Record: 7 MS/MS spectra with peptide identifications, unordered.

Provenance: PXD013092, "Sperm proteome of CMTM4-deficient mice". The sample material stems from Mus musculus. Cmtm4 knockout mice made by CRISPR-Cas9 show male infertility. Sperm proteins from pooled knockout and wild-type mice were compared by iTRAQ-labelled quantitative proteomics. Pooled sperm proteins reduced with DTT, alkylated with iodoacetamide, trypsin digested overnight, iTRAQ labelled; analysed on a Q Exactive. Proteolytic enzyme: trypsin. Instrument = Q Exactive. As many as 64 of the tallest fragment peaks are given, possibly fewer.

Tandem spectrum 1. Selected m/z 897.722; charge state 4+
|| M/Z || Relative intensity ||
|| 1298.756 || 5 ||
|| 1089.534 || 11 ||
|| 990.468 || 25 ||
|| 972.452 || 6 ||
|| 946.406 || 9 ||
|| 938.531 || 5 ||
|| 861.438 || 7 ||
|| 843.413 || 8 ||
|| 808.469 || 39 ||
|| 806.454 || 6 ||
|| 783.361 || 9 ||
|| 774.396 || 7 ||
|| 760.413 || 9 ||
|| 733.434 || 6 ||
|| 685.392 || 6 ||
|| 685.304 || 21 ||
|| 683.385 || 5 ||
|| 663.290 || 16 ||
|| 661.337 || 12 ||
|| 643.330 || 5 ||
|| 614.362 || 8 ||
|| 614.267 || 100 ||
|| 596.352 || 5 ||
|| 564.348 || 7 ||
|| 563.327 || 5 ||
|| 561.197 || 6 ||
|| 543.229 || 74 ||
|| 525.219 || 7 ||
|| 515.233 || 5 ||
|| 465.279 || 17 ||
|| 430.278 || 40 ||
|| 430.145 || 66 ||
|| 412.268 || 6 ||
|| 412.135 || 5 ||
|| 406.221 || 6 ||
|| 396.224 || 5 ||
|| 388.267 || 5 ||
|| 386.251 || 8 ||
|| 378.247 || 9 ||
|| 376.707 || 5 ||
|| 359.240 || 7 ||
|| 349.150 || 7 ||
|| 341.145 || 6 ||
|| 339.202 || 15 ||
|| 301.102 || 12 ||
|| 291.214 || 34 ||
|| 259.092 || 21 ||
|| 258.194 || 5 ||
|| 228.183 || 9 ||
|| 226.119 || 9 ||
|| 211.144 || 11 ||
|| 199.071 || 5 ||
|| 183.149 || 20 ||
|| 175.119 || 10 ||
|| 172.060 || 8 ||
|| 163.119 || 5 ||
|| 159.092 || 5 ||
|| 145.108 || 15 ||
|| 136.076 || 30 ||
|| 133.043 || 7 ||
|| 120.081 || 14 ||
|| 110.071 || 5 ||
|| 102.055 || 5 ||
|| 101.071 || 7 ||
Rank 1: (+144.10)-LTAPSC(+57.02)SEVPLQGYQQALEASMK(+144.10)PFVSSK(+144.10) selected as M+2 0.90
PTMs: an iTRAQ 4-plex tag on the N-terminus, carbamidomethylation on C6, an iTRAQ 4-plex tag on K23 and an iTRAQ 4-plex tag on K29
Cleavages seen: 14 of 28
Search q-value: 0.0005
Organism: Mus musculus
Matched peaks:
ion	m/z
imm. Q	101.071
imm. E	102.055
imm. F	120.081
imm. C(cam)	133.043
imm. Y	136.076
cleaved tag	145.108
b1+	258.194
y1+	291.214
int PLQ	339.202
int QGY	349.150
b2+	359.240
y2+	378.247
y6-NH3++	396.224
b3-H2O+	412.268
b3+	430.278
y3+	465.279
int PSC(+57.02)SE	561.197
y4+	564.348
b5-H2O+	596.352
b5+	614.362
y10++	685.392
b6+	774.396
y12++	806.454
y6+	808.469
b7-H2O+	843.413
b8-H2O+	972.452
b8+	990.468
b9+	1089.534

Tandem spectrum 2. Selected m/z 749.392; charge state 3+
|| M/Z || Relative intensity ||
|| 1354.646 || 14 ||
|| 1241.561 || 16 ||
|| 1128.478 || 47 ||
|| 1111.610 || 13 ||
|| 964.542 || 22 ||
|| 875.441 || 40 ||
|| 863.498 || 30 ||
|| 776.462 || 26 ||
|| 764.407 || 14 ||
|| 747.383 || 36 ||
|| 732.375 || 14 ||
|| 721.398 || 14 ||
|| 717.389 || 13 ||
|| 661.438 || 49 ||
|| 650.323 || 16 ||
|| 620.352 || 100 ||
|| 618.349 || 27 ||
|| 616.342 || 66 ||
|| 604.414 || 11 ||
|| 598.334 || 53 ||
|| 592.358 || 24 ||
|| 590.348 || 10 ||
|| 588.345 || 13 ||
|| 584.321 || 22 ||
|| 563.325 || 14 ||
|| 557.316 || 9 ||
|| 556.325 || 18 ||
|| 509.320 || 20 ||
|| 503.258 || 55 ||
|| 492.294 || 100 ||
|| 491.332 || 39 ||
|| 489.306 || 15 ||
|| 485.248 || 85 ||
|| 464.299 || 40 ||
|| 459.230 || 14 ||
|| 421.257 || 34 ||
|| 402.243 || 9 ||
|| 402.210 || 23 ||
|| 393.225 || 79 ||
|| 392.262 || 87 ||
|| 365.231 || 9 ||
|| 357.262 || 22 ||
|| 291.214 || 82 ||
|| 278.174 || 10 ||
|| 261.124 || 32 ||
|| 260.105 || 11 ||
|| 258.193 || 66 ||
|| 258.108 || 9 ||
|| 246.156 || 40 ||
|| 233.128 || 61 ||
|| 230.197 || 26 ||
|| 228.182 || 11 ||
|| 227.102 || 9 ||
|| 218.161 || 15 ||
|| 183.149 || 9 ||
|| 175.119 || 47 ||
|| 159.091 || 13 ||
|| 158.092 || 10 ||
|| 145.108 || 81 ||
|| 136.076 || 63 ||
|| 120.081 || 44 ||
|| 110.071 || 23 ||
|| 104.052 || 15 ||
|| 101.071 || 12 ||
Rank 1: (+144.10)-DAATIMQPYFTSN(+0.98)GLVTK(+144.10) 0.99
PTMs: an iTRAQ 4-plex tag on the N-terminus, deamidation on N13 and an iTRAQ 4-plex tag on K18
Cleavages seen: 14 of 17
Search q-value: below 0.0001
Organism: Mus musculus
Matched peaks:
ion	m/z
imm. Q	101.071
imm. M	104.052
imm. F	120.081
imm. Y	136.076
cleaved tag	145.108
int PY-CO	233.128
int MQ	260.105
int PY	261.124
y1+	291.214
y2+	392.262
b3+	402.210
b4-H2O+	485.248
y3+	491.332
b4+	503.258
a5+	588.345
b5-H2O+	598.334
y4+	604.414
b5+	616.342
y5+	661.438
b6+	747.383
y6+	776.462
y7+	863.498
b7+	875.441
y8+	964.542
y9+	1111.610

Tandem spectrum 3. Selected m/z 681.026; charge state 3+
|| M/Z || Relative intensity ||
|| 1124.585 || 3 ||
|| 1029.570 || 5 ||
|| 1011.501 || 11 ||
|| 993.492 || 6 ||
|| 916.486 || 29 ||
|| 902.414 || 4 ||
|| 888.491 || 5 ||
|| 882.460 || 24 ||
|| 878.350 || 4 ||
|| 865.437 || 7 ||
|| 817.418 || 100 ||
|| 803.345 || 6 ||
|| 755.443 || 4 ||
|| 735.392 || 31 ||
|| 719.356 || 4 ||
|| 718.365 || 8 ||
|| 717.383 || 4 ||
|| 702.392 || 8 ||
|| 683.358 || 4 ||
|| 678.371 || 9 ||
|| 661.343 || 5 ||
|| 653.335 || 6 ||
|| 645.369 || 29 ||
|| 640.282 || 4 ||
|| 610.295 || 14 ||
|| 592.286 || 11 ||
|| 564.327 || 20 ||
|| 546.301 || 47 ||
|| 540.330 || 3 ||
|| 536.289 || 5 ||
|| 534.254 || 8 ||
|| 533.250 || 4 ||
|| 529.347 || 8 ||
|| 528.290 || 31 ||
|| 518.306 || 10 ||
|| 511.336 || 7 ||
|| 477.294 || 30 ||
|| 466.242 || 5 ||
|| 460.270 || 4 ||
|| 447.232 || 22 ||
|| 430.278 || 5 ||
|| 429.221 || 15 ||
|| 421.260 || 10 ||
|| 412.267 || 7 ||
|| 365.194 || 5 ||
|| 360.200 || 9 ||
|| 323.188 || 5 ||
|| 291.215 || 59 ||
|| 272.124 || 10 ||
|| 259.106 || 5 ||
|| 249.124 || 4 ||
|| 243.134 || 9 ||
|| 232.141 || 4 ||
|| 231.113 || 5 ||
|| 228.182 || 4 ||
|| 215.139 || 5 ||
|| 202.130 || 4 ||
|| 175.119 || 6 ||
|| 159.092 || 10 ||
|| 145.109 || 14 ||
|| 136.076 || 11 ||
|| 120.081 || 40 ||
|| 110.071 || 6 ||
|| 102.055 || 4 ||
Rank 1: (+144.10)-SQSVVGDVLEFGNSWK(+144.10) selected as M+1 0.99
PTMs: an iTRAQ 4-plex tag on the N-terminus and an iTRAQ 4-plex tag on K16
Cleavages seen: 15 of 15
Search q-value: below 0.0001
Organism: Mus musculus
Matched peaks:
ion	m/z
imm. E	102.055
imm. F	120.081
cleaved tag	145.109
imm. W	159.092
int LE-CO	215.139
b1+	232.141
int LE	243.134
int GNS	259.106
int VGD	272.124
y1+	291.215
b2+	360.200
b3-H2O+	429.221
b3+	447.232
y2-NH3+	460.270
y2+	477.294
a4+	518.306
b4-H2O+	528.290
b4+	546.301
y3+	564.327
b5+	645.369
y4-NH3+	661.343
y4+	678.371
b6+	702.392
y5-H2O+	717.383
y5-NH3+	718.365
y5+	735.392
b7+	817.418
y6-NH3+	865.437
y6+	882.460
a8+	888.491
b8+	916.486
y7-H2O+	993.492
y7+	1011.501
b9+	1029.570
y8+	1124.585

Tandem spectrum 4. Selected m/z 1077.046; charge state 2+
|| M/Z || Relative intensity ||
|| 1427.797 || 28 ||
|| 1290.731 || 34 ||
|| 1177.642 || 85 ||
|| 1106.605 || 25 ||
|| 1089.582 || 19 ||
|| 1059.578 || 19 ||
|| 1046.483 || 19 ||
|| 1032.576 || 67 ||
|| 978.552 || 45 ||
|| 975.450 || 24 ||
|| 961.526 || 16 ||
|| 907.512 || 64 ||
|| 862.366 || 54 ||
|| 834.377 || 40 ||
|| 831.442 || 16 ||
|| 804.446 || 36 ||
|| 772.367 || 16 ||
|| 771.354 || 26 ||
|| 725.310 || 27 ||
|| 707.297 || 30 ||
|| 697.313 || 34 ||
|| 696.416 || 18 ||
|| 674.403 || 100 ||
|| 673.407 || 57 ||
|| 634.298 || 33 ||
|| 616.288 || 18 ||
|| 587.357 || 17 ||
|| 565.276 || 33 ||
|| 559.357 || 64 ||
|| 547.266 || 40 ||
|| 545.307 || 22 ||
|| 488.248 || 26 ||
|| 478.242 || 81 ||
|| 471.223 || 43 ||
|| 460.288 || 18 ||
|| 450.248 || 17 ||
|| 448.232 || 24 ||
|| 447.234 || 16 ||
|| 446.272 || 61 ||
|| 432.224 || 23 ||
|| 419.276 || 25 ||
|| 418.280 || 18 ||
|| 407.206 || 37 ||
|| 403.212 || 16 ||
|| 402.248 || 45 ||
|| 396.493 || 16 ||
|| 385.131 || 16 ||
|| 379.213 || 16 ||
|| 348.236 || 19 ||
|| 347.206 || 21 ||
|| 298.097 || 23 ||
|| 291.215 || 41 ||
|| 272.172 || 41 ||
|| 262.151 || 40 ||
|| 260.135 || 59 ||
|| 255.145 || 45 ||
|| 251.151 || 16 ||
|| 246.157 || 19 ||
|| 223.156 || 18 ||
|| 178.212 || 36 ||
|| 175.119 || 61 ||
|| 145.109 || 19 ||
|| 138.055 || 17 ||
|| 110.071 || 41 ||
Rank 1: (+144.10)-DFASC(+57.02)HLAQAPNHVVVSR selected as M+1 0.99
PTMs: an iTRAQ 4-plex tag on the N-terminus and carbamidomethylation on C5
Cleavages seen: 15 of 17
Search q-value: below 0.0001
Matched peaks:
ion	m/z
imm. H	110.071
cleaved tag	145.109
y1+	175.119
int HL-CO	223.156
int HL	251.151
b1+	260.135
y2+	262.151
int C(+57.02)H	298.097
a2+	379.213
int SC(+57.02)H	385.131
b2+	407.206
int PNHV	448.232
a3+	450.248
y4+	460.288
b3+	478.242
b4-H2O+	547.266
y5+	559.357
b4+	565.276
y6+	696.416
a5+	697.313
b5-H2O+	707.297
b5+	725.310
b6+	862.366
y8+	907.512
y9-NH3+	961.526
b7+	975.450
y9+	978.552
b8+	1046.483
y10-NH3+	1089.582
y10+	1106.605
y11+	1177.642
y12+	1290.731
y13+	1427.797

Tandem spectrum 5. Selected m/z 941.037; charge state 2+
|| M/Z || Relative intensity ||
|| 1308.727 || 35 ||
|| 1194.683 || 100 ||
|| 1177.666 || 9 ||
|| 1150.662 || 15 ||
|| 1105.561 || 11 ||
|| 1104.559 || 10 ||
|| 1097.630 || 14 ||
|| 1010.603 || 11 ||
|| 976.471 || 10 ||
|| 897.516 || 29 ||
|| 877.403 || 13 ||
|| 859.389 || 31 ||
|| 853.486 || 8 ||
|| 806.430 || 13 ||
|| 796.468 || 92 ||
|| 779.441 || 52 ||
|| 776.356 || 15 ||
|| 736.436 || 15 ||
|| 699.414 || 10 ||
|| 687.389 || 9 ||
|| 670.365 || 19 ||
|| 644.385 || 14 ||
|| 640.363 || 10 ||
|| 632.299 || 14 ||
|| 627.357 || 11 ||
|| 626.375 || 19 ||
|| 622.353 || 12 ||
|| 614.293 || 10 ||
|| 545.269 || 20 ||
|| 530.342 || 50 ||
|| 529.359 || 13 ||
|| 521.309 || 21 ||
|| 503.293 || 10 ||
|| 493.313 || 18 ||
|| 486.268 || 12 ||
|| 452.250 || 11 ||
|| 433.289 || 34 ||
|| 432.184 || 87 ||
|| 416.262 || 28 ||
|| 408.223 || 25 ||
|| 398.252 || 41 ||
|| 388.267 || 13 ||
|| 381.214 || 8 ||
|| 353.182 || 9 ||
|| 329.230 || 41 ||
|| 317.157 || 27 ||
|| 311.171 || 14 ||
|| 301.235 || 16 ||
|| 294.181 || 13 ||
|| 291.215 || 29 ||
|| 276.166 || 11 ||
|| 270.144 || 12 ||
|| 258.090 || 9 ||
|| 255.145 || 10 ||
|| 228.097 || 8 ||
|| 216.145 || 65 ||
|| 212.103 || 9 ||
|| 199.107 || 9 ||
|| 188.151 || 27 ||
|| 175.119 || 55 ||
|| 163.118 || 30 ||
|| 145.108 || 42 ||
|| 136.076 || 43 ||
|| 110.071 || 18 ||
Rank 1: (+144.10)-ALSRN(+0.98)PSLTPPVNITR 0.90
PTMs: an iTRAQ 4-plex tag on the N-terminus and deamidation on N5
Cleavages seen: 13 of 15
Organism: Mus musculus
Matched peaks:
ion	m/z
cleaved tag	145.108
y1+	175.119
a1+	188.151
int TP	199.107
b1+	216.145
y2+	276.166
int PPV	294.181
a2+	301.235
int PVN	311.171
b2+	329.230
a3+	388.267
b3-H2O+	398.252
int PPVN	408.223
b3+	416.262
y4-NH3+	486.268
y4+	503.293
int PPVNI	521.309
int PPVNIT	622.353
b11++	640.363
b5-NH3+	670.365
b5+	687.389
y6+	699.414
y7-NH3+	779.441
y7+	796.468
y8+	897.516
y9+	1010.603
y10+	1097.630
y11-NH3+	1177.666
y11+	1194.683

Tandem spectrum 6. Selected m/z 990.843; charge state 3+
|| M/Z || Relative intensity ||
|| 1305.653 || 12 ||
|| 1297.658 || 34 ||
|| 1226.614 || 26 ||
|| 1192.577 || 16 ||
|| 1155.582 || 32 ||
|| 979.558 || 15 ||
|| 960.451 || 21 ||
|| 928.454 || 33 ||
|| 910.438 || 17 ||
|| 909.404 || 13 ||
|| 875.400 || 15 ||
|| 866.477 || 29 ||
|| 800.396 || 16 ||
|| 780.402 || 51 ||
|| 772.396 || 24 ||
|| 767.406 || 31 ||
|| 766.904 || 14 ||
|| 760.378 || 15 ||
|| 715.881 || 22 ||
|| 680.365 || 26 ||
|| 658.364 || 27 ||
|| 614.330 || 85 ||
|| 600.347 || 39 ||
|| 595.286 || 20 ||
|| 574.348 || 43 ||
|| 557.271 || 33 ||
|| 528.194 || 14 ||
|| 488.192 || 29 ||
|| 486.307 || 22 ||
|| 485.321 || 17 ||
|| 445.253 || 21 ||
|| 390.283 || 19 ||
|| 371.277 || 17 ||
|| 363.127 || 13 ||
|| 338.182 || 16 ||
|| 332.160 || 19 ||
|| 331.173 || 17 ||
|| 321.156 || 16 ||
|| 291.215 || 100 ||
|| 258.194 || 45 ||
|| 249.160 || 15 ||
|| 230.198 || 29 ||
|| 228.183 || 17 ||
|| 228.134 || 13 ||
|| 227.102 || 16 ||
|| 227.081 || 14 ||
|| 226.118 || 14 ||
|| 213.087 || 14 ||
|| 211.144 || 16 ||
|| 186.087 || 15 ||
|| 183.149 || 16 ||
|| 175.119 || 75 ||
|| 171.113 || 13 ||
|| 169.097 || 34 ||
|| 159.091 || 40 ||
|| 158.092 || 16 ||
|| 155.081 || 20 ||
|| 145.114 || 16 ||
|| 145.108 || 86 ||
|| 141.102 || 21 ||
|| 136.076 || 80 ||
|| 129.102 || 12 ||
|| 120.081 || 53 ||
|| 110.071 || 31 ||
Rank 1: (+144.10)-LLNN(+0.98)GDK(+144.10)WEAEIAANIQADYLYR selected as M+1 0.85; or (+144.10)-LLN(+0.98)NGDK(+144.10)WEAEIAANIQADYLYR selected as M+1 0.05
PTMs: an iTRAQ 4-plex tag on the N-terminus, deamidation on N4 and an iTRAQ 4-plex tag on K7
Cleavages seen: 16 of 22
Organism: Mus musculus
Matched peaks, assuming the first:
ion	m/z
imm. Y	136.076
cleaved tag	145.108
y1-NH3+	158.092
imm. W	159.091
y1+	175.119
int AN	186.087
int LN	228.134
a1+	230.198
b1+	258.194
y2-NH3+	321.156
y2+	338.182
b2+	371.277
int GDK(+144.10)	445.253
b3+	485.321
b4+	600.347
y4+	614.330
b9++	680.365
b10++	715.881
b6+	772.396
b11++	780.402
y6+	800.396
y7-H2O+	910.438
y7+	928.454
y9+	1155.582
y10+	1226.614
y11+	1297.658

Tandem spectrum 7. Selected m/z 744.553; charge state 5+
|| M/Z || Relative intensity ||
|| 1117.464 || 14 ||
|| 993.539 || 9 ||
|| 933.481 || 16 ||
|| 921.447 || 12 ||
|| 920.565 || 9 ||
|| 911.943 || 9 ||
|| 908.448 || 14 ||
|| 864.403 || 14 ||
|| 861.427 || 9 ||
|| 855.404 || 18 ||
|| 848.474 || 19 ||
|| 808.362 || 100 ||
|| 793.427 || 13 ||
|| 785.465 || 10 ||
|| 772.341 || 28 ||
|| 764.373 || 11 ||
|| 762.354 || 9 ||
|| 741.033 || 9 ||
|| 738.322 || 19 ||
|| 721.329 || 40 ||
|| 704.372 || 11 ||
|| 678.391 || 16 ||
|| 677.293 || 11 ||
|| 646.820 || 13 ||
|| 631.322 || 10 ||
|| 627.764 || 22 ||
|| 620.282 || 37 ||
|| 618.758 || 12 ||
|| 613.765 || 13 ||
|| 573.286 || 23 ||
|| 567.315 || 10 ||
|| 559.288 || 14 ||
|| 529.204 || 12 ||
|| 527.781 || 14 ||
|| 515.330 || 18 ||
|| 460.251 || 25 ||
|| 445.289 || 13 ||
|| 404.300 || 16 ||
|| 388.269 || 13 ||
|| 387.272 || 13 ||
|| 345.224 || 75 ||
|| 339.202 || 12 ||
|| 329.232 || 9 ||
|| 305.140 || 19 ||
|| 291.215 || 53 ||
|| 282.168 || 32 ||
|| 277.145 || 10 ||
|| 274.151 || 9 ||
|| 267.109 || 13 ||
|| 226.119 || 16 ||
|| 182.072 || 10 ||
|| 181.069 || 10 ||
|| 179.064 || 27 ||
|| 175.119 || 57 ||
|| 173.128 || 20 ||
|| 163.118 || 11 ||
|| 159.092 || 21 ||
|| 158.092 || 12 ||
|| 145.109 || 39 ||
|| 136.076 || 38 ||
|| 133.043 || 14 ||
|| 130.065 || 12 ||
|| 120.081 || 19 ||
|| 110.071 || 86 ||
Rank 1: (+144.10)-HPQILDHC(+57.02)FYQGSIIHEFDSAASISTC(+57.02)N(+0.98)GLR 0.90
PTMs: an iTRAQ 4-plex tag on the N-terminus, carbamidomethylation on C8, carbamidomethylation on C27 and deamidation on N28
Cleavages seen: 12 of 30
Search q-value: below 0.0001
Organism: Mus musculus
Matched peaks:
ion	m/z
imm. H	110.071
imm. F	120.081
imm. C(cam)	133.043
imm. Y	136.076
cleaved tag	145.109
y1-NH3+	158.092
y1+	175.119
int PQ	226.119
int HE	267.109
b1+	282.168
int PQI	339.202
y3+	345.224
y4+	460.251
int HEFD	529.204
int PQILD	567.315
b8++	573.286
y5+	620.282
b9++	646.820
int PQILDH	704.372
y6+	721.329
y7+	808.362
b6+	848.474
b13-H2O++	855.404
b13++	864.403
b14-H2O++	911.943
y8+	921.447